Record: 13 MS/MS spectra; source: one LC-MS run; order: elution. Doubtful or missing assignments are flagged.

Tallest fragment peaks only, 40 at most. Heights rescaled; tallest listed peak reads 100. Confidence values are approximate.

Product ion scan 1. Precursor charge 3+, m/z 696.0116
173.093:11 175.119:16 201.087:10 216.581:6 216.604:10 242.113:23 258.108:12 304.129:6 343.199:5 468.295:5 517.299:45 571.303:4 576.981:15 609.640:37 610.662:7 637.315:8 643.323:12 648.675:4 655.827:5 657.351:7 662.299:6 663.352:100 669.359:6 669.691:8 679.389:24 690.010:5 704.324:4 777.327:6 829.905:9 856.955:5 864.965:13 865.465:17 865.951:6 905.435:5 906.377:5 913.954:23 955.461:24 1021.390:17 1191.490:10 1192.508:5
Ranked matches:
  ASTPAGSTRGS(ph)PTRPNPPVR (0.80)
  ASTPAGS(ph)TRGSPTRPNPPVR (0.05)
  another sequence or form (0.15)
These differ only in where the modification sits.
Protein's organism: Bos taurus
Peak assignments (top candidate):
- 175.119: y1
- 242.113: b3-18
- 468.295: y4
- 517.299: y9(2+)
- 609.640: y17(3+)
- 643.323: y18(3+)
- 663.352: p-98(3+)
- 679.389: y6
- 690.010: p-18(3+)
- 704.324: b14(2+)
- 829.905: y15(2+)
- 864.965: y17-98(2+)
- 865.465: y17-98(2+) isotope
- 905.435: y17-17(2+)
- 913.954: y17(2+)
- 955.461: b11-98

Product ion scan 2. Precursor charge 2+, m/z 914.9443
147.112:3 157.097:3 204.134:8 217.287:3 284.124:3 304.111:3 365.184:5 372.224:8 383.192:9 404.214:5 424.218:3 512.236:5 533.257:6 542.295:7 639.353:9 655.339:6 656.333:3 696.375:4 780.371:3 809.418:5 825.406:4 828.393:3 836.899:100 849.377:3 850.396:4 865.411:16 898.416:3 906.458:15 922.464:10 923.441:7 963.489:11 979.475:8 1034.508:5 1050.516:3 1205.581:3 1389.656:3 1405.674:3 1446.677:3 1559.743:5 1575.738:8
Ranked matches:
  VGP(ox)P(ox)GPSGNAGPP(ox)GPP(ox)GPAGK (0.50)
  VGPP(ox)GP(ox)SGNAGPP(ox)GPP(ox)GPAGK (0.10)
  VGP(ox)PGP(ox)SGNAGPP(ox)GPP(ox)GPAGK (0.05)
  another sequence or form (0.35)
These differ only in where the modification sits.
Peak assignments (top candidate):
- 147.112: y1
- 157.097: b2
- 204.134: y2
- 284.124: int. GP(ox)P(ox)
- 365.184: b4-18
- 372.224: y4
- 383.192: b4
- 542.295: y6
- 639.353: y7
- 696.375: y8
- 780.371: y18(2+)
- 809.418: y9
- 828.393: y19-17(2+)
- 836.899: y19(2+)
- 849.377: b10-17
- 865.411: y20(2+)
- 906.458: y10
- 963.489: y11
- 1034.508: y12
- 1205.581: y14
- 1389.656: y16
- 1446.677: y17
- 1559.743: y18

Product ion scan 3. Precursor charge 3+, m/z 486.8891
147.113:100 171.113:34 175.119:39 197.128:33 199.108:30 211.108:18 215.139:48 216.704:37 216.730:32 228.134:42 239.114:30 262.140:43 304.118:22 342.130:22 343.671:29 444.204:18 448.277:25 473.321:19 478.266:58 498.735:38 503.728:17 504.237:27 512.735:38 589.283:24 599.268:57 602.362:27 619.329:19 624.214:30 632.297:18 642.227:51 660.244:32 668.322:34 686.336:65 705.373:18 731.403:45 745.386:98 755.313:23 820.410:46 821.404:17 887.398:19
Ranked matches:
  SC(cam)HTSSLPTPEDK (0.90)
Chemical formula: C59H95N17O24S
Peak assignments:
- 147.113: y1
- 262.140: y2
- 342.130: int. PED
- 343.671: y6(2+)
- 589.283: y5
- 599.268: b11(2+)
- 642.227: b6-18
- 660.244: b6
- 668.322: y6-18
- 686.336: y6
- 755.313: b7-18

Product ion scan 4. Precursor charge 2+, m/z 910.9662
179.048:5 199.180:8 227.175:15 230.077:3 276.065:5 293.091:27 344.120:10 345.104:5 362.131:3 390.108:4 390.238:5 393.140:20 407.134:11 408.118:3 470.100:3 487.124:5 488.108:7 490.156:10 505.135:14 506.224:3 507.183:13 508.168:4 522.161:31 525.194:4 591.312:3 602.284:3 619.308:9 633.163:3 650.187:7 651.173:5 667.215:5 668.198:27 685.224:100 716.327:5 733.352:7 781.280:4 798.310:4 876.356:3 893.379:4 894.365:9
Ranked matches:
  NDLYNITVLAIDQDGR as its M+1 isotope (0.30)
  another sequence or form (0.70)
Peak assignments:
- 230.077: b2
- 506.224: b4
- 716.327: b6-17
- 733.352: b6

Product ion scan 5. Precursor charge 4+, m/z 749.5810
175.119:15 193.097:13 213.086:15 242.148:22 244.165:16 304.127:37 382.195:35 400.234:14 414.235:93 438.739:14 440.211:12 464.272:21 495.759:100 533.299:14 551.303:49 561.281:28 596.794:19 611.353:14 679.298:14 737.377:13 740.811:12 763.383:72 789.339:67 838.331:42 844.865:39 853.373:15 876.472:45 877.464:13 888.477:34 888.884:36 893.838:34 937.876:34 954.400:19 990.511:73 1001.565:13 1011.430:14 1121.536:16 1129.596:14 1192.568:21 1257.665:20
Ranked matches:
  RHGLSPDLNMAQGYS(ph)EESEEERGPAR (0.45)
  RHGLSPDLNMAQGYSEES(ph)EEERGPAR (0.40)
  another sequence or form (0.15)
These differ only in where the modification sits.
Protein's organism: Bos taurus
Peak assignments (top candidate):
- 175.119: y1
- 213.086: int. PD
- 382.195: b7(2+)
- 400.234: y4
- 438.739: b8(2+)
- 440.211: int. PDLN
- 464.272: b4
- 495.759: b9(2+)
- 533.299: b5-18
- 551.303: b5
- 561.281: b10(2+)
- 596.794: b11(2+)
- 679.298: y12-98(2+)
- 763.383: b7
- 789.339: y14-98(2+)
- 838.331: y14(2+)
- 853.373: y15-98(2+)
- 876.472: b8
- 888.884: y16-98(2+)
- 893.838: y15-17(2+)
- 937.876: y16(2+)
- 954.400: y17-98(2+)
- 990.511: b9
- 1011.430: y18-98(2+)
- 1121.536: b10
- 1192.568: b11

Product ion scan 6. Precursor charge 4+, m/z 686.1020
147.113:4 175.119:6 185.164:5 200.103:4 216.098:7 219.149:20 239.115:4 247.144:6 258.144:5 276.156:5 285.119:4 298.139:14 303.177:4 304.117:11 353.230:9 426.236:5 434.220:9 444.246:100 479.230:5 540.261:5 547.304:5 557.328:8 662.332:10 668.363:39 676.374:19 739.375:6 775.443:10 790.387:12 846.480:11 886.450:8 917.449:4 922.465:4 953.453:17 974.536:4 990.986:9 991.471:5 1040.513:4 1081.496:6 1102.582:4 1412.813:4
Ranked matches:
  RPVPPEVAQQYQDIMQRSQWQR as its M+1 isotope (0.90)
Chemical formula: C119H186N38O35S | Protein's organism: Bos taurus
Peak assignments:
- 175.119: y1
- 303.177: y2
- 353.230: b3
- 676.374: b6
- 775.443: b7
- 846.480: b8
- 974.536: b9
- 1102.582: b10

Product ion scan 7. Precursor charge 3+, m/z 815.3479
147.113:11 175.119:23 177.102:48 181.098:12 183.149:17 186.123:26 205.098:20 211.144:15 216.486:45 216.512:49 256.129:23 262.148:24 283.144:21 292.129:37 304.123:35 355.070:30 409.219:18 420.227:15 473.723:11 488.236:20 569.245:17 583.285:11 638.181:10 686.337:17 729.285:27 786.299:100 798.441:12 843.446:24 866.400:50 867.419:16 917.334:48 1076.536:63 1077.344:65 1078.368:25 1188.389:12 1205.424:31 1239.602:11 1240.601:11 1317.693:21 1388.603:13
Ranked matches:
  (cam)-YFSKPDAPIYQC(cam)MGC(cam)C(cam)FSR (0.60)
  YFSK(cam)PDAPIYQC(cam)MGC(cam)C(cam)FSR (0.10)
  another sequence or form (0.30)
These differ only in where the modification sits.
Peak assignments (top candidate):
- 175.119: y1
- 183.149: int. PI-28
- 211.144: int. PI
- 262.148: y2
- 283.144: b4-18(2+)
- 292.129: int. YQ
- 409.219: y3
- 473.723: b8-17(2+)
- 569.245: y4
- 583.285: b4
- 729.285: y5
- 786.299: y6
- 866.400: b7
- 917.334: y7
- 1076.536: b9
- 1188.389: y9-17
- 1205.424: y9
- 1239.602: b10
- 1240.601: b10 isotope

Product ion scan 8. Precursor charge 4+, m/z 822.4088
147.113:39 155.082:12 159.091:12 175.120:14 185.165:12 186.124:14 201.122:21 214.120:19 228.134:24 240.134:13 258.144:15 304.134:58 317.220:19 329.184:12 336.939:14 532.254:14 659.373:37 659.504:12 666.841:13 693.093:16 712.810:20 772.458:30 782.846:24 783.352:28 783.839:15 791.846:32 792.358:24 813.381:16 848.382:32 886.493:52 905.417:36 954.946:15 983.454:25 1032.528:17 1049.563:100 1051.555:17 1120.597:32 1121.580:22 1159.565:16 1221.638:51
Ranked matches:
  YGHTAGEATHNAVDSAINVGVTAYNIDNIGIK as its M+1 isotope (0.90)
Chemical formula: C142H221N41O49 | Protein's organism: Bos taurus
Peak assignments:
- 147.113: y1
- 186.124: int. NV-28
- 201.122: int. VT
- 214.120: int. NV
- 228.134: int. IN
- 240.134: int. GVT-18
- 258.144: int. GVT
- 317.220: y3
- 329.184: int. GVTA
- 659.373: y6
- 712.810: b14(2+)
- 772.458: y7
- 782.846: b16-18(2+)
- 783.352: b16-18(2+) isotope
- 791.846: b16(2+)
- 848.382: b17(2+)
- 886.493: y8
- 905.417: b18(2+)
- 954.946: b19(2+)
- 983.454: b20(2+)
- 1032.528: y9-17
- 1049.563: y9
- 1120.597: y10
- 1221.638: y11

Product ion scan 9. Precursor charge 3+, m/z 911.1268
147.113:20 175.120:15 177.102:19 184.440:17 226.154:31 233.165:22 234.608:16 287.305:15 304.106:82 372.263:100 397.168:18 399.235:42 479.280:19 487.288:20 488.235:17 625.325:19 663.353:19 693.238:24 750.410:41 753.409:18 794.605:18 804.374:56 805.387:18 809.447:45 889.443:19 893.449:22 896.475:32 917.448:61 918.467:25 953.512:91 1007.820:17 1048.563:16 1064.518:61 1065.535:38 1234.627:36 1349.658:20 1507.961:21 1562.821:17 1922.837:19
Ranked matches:
  ERIPEALSGPPSDFGLFLSDDDPKK as its M+1 isotope (0.99)
Chemical formula: C122H188N30O41 | Protein's organism: Bos taurus
Peak assignments:
- 147.113: y1
- 226.154: int. PK
- 372.263: y3
- 397.168: int. PPSD
- 399.235: b3
- 487.288: y4
- 625.325: b5
- 804.374: y7
- 809.447: b7
- 889.443: y16(2+)
- 896.475: b8
- 917.448: y8
- 953.512: b9
- 1064.518: y9
- 1234.627: b12
- 1349.658: b13

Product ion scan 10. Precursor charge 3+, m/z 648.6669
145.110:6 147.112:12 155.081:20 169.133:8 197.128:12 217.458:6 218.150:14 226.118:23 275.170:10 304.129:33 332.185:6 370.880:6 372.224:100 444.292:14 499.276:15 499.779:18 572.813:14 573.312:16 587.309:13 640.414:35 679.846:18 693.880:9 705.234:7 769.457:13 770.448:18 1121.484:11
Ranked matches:
  GPPGPQGPPGEIGFPGQPGAK as its M+2 isotope (0.90)
Chemical formula: C88H132N24O26 | Protein's organism: Bos taurus
Peak assignments:
- 147.112: y1
- 155.081: b2
- 218.150: y2
- 226.118: int. PGA
- 275.170: y3
- 372.224: y4

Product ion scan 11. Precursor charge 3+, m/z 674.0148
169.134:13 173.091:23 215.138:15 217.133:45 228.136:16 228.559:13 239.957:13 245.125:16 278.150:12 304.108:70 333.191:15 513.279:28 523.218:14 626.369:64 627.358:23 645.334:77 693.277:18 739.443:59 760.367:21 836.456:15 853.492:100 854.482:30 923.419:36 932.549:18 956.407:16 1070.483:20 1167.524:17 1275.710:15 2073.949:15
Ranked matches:
  (cam)-RLGELLNPFYDPSQWK (0.60)
  RLGE(cam)LLNPFYDPSQWK (0.05)
  another sequence or form (0.35)
These differ only in where the modification sits.
Peak assignments (top candidate):
- 228.136: int. LN
- 333.191: y2
- 513.279: b4
- 523.218: int. PFYD
- 626.369: b5
- 645.334: y5
- 739.443: b6
- 760.367: y6
- 836.456: b7-17
- 853.492: b7
- 923.419: y7
- 932.549: b8-18
- 1070.483: y8
- 1167.524: y9

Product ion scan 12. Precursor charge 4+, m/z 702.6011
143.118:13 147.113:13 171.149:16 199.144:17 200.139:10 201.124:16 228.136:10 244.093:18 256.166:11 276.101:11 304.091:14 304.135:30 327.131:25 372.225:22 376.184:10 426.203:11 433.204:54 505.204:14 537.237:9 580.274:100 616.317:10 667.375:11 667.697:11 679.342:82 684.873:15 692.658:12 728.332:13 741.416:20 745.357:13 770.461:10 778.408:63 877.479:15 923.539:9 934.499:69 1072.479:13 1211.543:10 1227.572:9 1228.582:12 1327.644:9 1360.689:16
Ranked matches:
  DQNFFESQESIIALC(cam)THLQELRK as its M+1 isotope (0.90)
Chemical formula: C122H192N34O40S | Protein's organism: Bos taurus
Peak assignments:
- 147.113: y1
- 200.139: y3-17(2+)
- 244.093: b2
- 505.204: b4
- 684.873: y11(2+)
- 741.416: y12(2+)
- 923.539: y7

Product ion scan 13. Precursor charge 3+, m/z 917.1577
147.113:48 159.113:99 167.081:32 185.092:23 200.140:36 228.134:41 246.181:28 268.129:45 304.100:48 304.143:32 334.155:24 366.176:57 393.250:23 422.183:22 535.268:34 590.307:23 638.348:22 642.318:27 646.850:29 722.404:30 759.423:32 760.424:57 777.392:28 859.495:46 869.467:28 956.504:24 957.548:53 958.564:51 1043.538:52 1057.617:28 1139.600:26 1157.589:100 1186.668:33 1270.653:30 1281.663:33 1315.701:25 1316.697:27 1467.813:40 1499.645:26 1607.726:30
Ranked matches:
  SVPSTPLRPSQQSLLNSSFSELFVK as its M+1 isotope (0.90)
Chemical formula: C123H198N32O39 | Protein's organism: Bos taurus
Peak assignments:
- 147.113: y1
- 159.113: a2
- 246.181: y2
- 393.250: y3
- 722.404: y6
- 869.467: y7
- 956.504: y8
- 1043.538: y9
- 1157.589: y10
- 1270.653: y11
- 1281.663: y23(2+)

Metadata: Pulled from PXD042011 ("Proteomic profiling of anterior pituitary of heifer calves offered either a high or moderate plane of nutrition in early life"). Species sampled: Bos taurus. Frozen pituitary tissue was bead-homogenised and the protein extracted, then digested with the PreOmics iST kit. Label-free LC-MS/MS used an M-Class UPLC coupled to a Q Exactive HF-X in random order. Proteins were quantified with MaxQuant. The sample: material: anterior pituitary; treatment: high plane of nutrition; time: 21 weeks of age. Digest: trypsin. Ions fragmented via HCD.